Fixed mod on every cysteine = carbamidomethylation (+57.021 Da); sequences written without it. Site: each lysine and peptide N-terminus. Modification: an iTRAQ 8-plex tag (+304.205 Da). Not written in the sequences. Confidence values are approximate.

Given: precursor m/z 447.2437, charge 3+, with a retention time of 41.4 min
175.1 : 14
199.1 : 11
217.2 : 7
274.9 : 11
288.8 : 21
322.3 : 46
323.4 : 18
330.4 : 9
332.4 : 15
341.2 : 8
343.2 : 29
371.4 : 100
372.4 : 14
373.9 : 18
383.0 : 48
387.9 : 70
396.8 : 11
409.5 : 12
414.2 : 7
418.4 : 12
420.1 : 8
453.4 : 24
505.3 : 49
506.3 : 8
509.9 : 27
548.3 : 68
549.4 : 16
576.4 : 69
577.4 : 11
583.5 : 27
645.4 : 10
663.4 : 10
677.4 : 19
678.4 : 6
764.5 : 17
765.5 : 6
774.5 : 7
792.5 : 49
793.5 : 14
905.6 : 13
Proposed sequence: EAASELLM[Oxidation]R
Confidence in the match: very strong
PTMs: oxidation on M8 | Cleavages seen: 7 of 8 | Observed mass: 1338.709 Da | Order not shown by the fragments: E1-A2
Identified fragments:
387.9  b5-H2O 2+
576.4  b3
548.3  y4
505.3  b2
792.5  b5
383.0  y6 2+
322.3  y2
583.5  b8 2+
509.9  b7 2+
453.4  b6 2+
288.8  b3 2+
677.4  y5
373.9  y6-H2O 2+
764.5  y6
549.4  y4 13C
332.4  b4 2+
175.1  y1
793.5  b5 13C
905.6  b6
418.4  y7 2+
409.5  y7-H2O 2+
577.4  b3 13C
274.9  y4 2+
396.8  b5 2+
645.4  b4-H2O
663.4  b4
330.4  y5-H2O 2+
506.3  b2 13C
774.5  b5-H2O
678.4  y5 13C
765.5  y6 13C

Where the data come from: Species of origin: Rattus rattus. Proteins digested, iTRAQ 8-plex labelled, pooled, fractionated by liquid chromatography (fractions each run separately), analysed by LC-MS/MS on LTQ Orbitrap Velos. The sample: material: INS-1E insulinoma cells; strain: INS-1E. The digest was prepared with trypsin. Setup: LTQ Orbitrap Velos, CID. MS2 resolution: low (0.5 m/z tolerance).